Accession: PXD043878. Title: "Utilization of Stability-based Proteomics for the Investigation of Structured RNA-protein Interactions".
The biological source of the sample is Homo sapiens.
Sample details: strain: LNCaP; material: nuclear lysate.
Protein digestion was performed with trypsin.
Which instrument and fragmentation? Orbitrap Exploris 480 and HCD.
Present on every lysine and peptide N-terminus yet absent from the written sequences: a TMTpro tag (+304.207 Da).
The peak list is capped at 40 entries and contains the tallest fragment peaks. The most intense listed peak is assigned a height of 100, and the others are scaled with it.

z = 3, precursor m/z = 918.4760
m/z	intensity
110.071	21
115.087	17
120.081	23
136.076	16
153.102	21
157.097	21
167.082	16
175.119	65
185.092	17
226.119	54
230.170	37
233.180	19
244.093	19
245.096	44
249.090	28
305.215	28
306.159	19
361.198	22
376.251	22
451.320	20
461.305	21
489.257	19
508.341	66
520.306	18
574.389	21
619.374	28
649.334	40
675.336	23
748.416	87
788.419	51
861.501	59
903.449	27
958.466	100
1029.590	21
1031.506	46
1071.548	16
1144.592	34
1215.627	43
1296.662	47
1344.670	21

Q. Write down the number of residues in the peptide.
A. The peptide has 23 residues.

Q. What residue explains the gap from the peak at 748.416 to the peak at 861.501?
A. A gap of 113.085 fits leucine or isoleucine (L/I), residue mass 113.084.

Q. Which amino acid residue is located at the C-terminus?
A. R, arginine.

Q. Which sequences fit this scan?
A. AGSVELPAPSPM[Oxidation]PQLPPDTLEMR (high)

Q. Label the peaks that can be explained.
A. 958.466: y(8), 748.416: b(5), 175.119: y(1), 861.501: b(6), 1296.662: y(11), 649.334: y(5), 305.215: whole tag, 619.374: b(4), 376.251: b(1), 1029.590: b(8), 306.159: y(2), 520.306: b(3), 1071.548: y(9)

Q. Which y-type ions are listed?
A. y1, y2, y5, y8, y9 and y11.

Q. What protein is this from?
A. Ribonuclease P protein subunit p25-like protein (RPP25L, Q8N5L8), residues 7 to 29.

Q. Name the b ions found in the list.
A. b1, b3, b4, b5, b6 and b8.